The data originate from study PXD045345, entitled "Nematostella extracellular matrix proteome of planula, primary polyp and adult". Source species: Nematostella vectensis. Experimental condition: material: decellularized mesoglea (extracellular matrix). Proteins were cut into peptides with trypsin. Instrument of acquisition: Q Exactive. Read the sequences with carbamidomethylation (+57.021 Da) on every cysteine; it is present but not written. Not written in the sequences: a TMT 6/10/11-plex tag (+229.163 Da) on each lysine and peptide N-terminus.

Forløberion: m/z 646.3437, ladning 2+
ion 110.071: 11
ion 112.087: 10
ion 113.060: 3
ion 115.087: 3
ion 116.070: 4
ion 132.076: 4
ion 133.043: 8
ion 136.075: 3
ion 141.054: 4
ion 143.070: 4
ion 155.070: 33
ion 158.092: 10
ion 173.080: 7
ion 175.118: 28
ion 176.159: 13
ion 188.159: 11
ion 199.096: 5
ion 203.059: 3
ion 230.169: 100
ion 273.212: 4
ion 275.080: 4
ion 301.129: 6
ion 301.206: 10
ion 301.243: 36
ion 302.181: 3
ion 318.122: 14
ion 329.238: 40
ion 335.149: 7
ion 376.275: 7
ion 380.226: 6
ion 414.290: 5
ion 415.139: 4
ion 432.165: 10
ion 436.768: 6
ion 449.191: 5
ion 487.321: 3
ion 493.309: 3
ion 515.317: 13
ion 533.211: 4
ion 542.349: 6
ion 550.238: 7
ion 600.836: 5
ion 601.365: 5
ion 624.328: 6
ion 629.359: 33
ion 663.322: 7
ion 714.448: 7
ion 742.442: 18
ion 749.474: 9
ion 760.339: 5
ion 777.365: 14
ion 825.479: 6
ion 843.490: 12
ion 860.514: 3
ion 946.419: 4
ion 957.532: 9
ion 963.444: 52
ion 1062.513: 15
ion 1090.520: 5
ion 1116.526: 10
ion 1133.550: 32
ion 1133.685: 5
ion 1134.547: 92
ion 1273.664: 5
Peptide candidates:
#1 VWNLTNCR | very strong, 99%
Monoisotopic mass: 1290.6706 Da | Share of listed intensity explained: 58% | Bonds covered: 7 of 7 | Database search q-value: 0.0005 | Species: Nematostella vectensis
Assignments:
ion 110.071: 11 "unknown"
ion 112.087: 10 "Imm-R-NH3"
ion 113.060: 3 "unknown"
ion 115.087: 3 "unknown"
ion 116.070: 4 "unknown"
ion 132.076: 4 "unknown"
ion 133.043: 8 "Imm-C(cam)"
ion 136.075: 3 "unknown"
ion 141.054: 4 "unknown"
ion 143.070: 4 "unknown"
ion 155.070: 33 "unknown"
ion 158.092: 10 "y1-NH3"
ion 173.080: 7 "unknown"
ion 175.118: 28 "y1"
ion 176.159: 13 "unknown"
ion 188.159: 11 "unknown"
ion 199.096: 5 "unknown"
ion 203.059: 3 "unknown"
ion 230.169: 100 "cleaved tag"
ion 273.212: 4 "unknown"
ion 275.080: 4 "internal-NC"
ion 301.129: 6 "internal-WN"
ion 301.206: 10 "unknown"
ion 301.243: 36 "a1"
ion 302.181: 3 "unknown"
ion 318.122: 14 "y2-NH3"
ion 329.238: 40 "b1"
ion 335.149: 7 "y2"
ion 376.275: 7 "unknown"
ion 380.226: 6 "unknown"
ion 414.290: 5 "unknown"
ion 415.139: 4 "unknown"
ion 432.165: 10 "y3-NH3"
ion 436.768: 6 "unknown"
ion 449.191: 5 "y3"
ion 487.321: 3 "a2"
ion 493.309: 3 "unknown"
ion 515.317: 13 "b2"
ion 533.211: 4 "y4-NH3"
ion 542.349: 6 "unknown"
ion 550.238: 7 "y4"
ion 600.836: 5 "unknown"
ion 601.365: 5 "a3"
ion 624.328: 6 "unknown"
ion 629.359: 33 "b3"
ion 663.322: 7 "y5"
ion 714.448: 7 "a4"
ion 742.442: 18 "b4"
ion 749.474: 9 "unknown"
ion 760.339: 5 "y6-NH3"
ion 777.365: 14 "y6"
ion 825.479: 6 "b5-H2O"
ion 843.490: 12 "b5"
ion 860.514: 3 "unknown"
ion 946.419: 4 "y7-NH3"
ion 957.532: 9 "b6"
ion 963.444: 52 "y7"
ion 1062.513: 15 "unknown"
ion 1090.520: 5 "unknown"
ion 1116.526: 10 "unknown"
ion 1133.550: 32 "unknown"
ion 1133.685: 5 "unknown"
ion 1134.547: 92 "unknown"
ion 1273.664: 5 "unknown"